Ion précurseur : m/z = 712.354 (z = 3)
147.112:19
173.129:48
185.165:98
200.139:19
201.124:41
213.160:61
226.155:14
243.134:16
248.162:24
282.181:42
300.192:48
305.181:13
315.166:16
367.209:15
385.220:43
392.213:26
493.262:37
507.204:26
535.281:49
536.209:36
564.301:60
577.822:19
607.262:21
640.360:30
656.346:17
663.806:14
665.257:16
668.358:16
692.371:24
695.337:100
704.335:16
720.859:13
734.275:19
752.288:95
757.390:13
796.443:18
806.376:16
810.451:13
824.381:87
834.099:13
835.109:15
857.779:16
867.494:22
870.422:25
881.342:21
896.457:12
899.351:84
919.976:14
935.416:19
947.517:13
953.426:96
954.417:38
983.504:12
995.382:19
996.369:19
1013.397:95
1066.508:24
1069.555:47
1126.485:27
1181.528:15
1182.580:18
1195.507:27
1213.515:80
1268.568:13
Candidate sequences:
- KAPKEELASDLEEMATSSAK (high)
Modified residues: none
Formula: C89H151N23O35S
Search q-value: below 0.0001
Protein's organism: Mus musculus
Order taken from the database: K1-A2, P3-A8, S18-A19
Peak assignments:
  695.337 y7
  953.426 y9
  824.381 y8
  564.301 y6
  535.281 b10++
  1069.555 b10
  201.124 y2-NH3
  493.262 y5
  392.213 y4
  1066.508 y10
  867.494 b8
  147.112 y1
  200.139 b2
  935.416 y9-H2O
  656.346 b12++
  806.376 y8-H2O
  668.358 internal PKEELA
  1181.528 y11
  1268.568 y12
  305.181 y3
  720.859 b13++

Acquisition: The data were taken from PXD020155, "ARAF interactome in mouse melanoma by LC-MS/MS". The material is from Mus musculus. Conditions of this sample: strain: NRAS-mutated mouse melanoma cells; material: cultured melanoma cells; medium: HAM F-12 with 10% fetal bovine serum; extract: anti-ARAF immunoprecipitation, on-bead tryptic digest. The peptides come from proteins digested with trypsin. The mass spectrometer used was Q Exactive HF-X, with HCD as the fragmentation method.